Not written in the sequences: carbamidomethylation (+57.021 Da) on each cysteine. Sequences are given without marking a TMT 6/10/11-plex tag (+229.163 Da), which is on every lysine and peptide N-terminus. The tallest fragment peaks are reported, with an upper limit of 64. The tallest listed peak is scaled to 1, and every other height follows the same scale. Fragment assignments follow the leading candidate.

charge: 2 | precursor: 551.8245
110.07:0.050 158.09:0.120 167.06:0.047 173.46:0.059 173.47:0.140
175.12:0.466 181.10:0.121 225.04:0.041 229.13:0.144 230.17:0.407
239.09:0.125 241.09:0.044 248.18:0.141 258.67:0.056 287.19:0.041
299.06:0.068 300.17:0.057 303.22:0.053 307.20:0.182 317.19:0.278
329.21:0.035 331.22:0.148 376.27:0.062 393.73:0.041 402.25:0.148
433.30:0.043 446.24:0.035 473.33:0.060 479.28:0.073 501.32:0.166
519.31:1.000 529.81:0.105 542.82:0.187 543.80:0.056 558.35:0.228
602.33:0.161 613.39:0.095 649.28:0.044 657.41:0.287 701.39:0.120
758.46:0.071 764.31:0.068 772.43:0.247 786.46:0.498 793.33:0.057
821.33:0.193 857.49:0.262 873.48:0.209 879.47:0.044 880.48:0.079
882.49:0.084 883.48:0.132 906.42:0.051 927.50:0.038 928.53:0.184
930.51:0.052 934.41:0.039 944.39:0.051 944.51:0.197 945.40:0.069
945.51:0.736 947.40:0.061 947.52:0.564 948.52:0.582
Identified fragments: y(1) at 175.12, y(3) at 317.19, y(4) at 446.24, y(6) at 602.33, y(7) at 701.39, y(8) at 772.43, b(1) at 331.22, b(2) at 402.25, b(3) at 501.32, b(4) at 558.35, b(5) at 657.41, b(6) at 786.46, b(7) at 857.49, b(8) at 928.53, y(1)-NH3 at 158.09, y(2)-NH3 at 229.13, y(3)-NH3 at 300.17, a(1) at 303.22, a(3) at 473.33, a(6) at 758.46, p-H2O++ at 542.82, tag ion at 230.17
Proposed peptide: TAVGVEAAR (secure, 99%)
PTMs: only the fixed ones
Theoretical neutral mass: 1101.6345 Da
Matched intensity: 42%
Bonds covered: 8 of 8
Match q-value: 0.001
From protein: Threonine synthase (CTHT_0002020, G0RZ80)
Position in protein: 446-454
Termini: one end was not made by the enzyme
Residues whose order the peaks leave open: none

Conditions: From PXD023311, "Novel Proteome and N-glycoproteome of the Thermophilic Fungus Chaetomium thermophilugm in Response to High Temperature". The sample originates from Thermochaetoides thermophila. Digestion: trypsin. Measured on Q Exactive Plus (HCD).